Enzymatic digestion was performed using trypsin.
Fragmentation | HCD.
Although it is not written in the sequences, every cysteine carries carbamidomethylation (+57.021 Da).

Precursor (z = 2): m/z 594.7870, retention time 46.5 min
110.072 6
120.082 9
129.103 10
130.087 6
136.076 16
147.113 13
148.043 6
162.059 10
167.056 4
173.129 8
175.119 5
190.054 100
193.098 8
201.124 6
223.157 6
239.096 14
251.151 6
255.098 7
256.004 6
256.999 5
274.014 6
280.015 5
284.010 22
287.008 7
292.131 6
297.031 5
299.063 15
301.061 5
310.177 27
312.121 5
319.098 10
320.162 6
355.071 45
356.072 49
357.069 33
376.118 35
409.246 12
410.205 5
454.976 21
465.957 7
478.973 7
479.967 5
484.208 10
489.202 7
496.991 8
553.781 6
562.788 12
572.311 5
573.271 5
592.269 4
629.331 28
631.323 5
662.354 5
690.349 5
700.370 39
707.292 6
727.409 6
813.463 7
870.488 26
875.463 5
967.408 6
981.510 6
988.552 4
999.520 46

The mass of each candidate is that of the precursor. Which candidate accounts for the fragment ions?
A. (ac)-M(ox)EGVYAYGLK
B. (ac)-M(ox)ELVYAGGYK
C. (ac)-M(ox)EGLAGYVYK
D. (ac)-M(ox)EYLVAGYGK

Option C, (ac)-M(ox)EGLAGYVYK. Per candidate, the matched b and y ions number 7 for A, 6 for B, 12 for C and 5 for D.

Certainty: 0.99
Ions assigned: 129.10 y1-H2O, 130.09 y1-NH3, 136.08 immonium Y, 147.11 y1, 162.06 a1, 190.05 b1, 255.10 b2-CH4SO, 292.13 int(AGY), 310.18 y2, 312.12 b3-CH4SO, 319.10 b2, 320.16 int(GYV), 376.12 b3, 409.25 y3, 489.20 b4, 562.79 parent-CH4SO^2, 572.31 y4, 629.33 y5, 700.37 y6, 813.46 y7, 981.51 y9-H2O, 999.52 y9